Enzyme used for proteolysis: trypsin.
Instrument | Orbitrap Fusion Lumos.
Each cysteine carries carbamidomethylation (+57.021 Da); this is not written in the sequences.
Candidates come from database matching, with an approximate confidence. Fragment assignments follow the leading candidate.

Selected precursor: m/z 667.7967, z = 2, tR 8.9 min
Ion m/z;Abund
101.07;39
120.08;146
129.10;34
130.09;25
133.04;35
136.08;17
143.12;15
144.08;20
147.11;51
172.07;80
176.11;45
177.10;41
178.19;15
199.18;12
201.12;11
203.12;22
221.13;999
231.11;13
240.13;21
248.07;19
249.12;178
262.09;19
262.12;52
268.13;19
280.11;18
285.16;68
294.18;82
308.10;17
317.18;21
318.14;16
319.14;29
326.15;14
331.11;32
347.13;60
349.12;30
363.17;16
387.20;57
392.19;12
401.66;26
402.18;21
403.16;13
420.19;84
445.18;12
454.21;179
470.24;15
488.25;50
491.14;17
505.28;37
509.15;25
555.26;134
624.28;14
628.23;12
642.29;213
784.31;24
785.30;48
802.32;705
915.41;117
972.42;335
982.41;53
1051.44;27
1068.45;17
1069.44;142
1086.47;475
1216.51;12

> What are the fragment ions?
147.11 y1+ +K, 294.18 y2+ +F, 454.21 y3+ +C, 555.26 y4+ +T, 642.29 y5+ +S, 802.32 y6+ +C, 401.66 y6++, 915.41 y7+ +I, 972.42 y8+ +G, 1086.47 y9+ +N, 249.12 b2+ +TF, 363.17 b3+ +N, 420.19 b4+ +G, 129.10 y1-H2O+, 130.09 y1-NH3+, 624.28 y5-H2O+, 784.31 y6-H2O+, 785.30 y6-NH3+, 1068.45 y9-H2O+, 1069.44 y9-NH3+, 1216.51 y10-NH3+, 231.11 b2-H2O+, 402.18 b4-H2O+, 403.16 b4-NH3+, 221.13 a2+, 392.19 a4+, 144.08 internal-NG-CO, 172.07 internal-NG, 248.07 internal-CS, 262.09 internal-TC, 262.12 internal-FN, 280.11 internal-CF-CO, 285.16 internal-NGI, 308.10 internal-CF, 319.14 internal-FNG, 331.11 internal-CST-H2O, 349.12 internal-CST, 445.18 internal-NGIC, 509.15 internal-CSTC, 120.08 Imm-F, 133.04 Imm-C(cam)

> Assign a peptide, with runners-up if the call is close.
- TFNGICSTCFK (prob. 99%)

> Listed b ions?
b2, b3 and b4.

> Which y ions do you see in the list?
y1, y2, y3, y4, y5, y6, y7, y8 and y9.